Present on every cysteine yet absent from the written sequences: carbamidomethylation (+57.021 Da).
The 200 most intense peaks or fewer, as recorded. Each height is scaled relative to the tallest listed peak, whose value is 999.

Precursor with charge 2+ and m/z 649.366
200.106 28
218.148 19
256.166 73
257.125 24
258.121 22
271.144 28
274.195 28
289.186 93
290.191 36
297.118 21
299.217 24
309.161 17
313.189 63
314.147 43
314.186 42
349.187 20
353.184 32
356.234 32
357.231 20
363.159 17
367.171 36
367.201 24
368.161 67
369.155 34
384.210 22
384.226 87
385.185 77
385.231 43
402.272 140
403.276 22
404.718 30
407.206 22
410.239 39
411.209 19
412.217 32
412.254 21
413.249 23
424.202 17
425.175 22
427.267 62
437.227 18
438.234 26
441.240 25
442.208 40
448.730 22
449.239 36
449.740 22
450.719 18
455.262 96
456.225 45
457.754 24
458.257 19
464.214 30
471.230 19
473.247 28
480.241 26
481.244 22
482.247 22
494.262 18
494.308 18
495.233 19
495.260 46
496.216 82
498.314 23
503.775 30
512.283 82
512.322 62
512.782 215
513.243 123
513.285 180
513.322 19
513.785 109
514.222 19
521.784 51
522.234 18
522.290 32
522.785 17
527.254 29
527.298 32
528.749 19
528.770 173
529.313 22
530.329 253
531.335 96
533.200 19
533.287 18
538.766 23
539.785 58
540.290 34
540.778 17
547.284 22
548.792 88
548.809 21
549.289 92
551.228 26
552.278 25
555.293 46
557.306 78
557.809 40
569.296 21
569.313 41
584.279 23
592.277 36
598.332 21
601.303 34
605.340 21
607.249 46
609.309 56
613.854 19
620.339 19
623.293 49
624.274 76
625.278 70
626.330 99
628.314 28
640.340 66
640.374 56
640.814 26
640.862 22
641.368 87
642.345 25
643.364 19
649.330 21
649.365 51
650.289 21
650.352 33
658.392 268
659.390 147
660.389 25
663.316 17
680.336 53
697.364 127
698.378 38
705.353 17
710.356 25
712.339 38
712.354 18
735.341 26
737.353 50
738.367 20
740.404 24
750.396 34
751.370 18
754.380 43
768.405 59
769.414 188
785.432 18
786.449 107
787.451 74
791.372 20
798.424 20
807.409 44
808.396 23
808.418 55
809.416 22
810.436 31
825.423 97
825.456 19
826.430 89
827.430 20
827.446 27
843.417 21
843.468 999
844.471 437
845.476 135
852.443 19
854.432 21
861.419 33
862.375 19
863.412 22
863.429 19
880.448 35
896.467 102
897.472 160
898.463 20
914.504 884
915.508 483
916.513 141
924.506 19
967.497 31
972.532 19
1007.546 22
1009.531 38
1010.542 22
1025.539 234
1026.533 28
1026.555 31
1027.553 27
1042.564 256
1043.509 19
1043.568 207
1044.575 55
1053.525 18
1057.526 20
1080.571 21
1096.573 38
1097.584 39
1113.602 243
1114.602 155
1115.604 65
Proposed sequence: ALAQAGQQQIAAK
Assignment confidence: 99%
Modified residues: none
Calculated monoisotopic mass: 1296.7150 Da
Backbone bonds with an ion: 11 of 12
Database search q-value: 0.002
Precursor neutral mass: 1296.717 Da
Residues the ladder does not order: A12-K13
Assigned peaks: 843.468 y8 | 914.504 y9 | 915.508 y9+i | 844.471 y8+i | 658.392 y6 | 1042.564 y10 | 530.329 y5 | 1113.602 y11 | 1025.539 y10-NH3 | 1043.568 y10+i | 769.414 y7-NH3 | 897.472 y9-NH3 | 1114.602 y11+i | 659.390 y6+i | 916.513 y9+2i | 402.272 y4 | 845.476 y8+2i | 786.449 y7 | 896.467 b9 | 455.262 b5 | 531.335 y5+i | 289.186 y3 | 549.289 y11-NH3^2+i | 548.792 y11-NH3^2 | 384.226 b4 | 641.368 y6-NH3 | 512.283 b6 | 557.306 y11^2 | 385.185 internal QQQ | 787.451 y7+i | 256.166 b3 | 640.340 b7 | 1115.604 y11+2i | 313.189 internal LAQ | 427.267 a5 | 768.405 b8 | 1044.575 y10+2i | 521.784 y10^2 | 649.365 precursor^2 | 495.260 b6-NH3 | 314.147 internal GQQ | 385.231 b4+i | 557.809 y11^2+i | 442.208 internal GQQQ | 1097.584 y11-NH3+i | 1096.573 y11-NH3 | 1009.531 b10 | 449.239 y9-NH3^2 | 290.191 y3+i | 750.396 b8-H2O | 522.290 y10^2+i | 438.234 b5-NH3 | 660.389 y6+2i | 257.125 internal QQ | 367.201 b4-NH3 | 457.754 y9^2 | 740.404 a8 | 1010.542 b10+i | 640.862 precursor-NH3^2 | 403.276 y4+i | 449.740 y9-NH3^2+i | 605.340 y12-NH3^2 | 1080.571 b11 | 458.257 y9^2+i | 613.854 y12^2 | 218.148 y2 | 751.370 b8-NH3

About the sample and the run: The biological source of the sample is Adineta vaga. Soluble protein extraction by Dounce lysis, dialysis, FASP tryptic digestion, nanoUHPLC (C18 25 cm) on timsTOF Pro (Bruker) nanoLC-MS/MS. The sample: material: whole animal soluble protein extract. Enzyme used for proteolysis: trypsin. Note that the instrument was timsTOF Pro.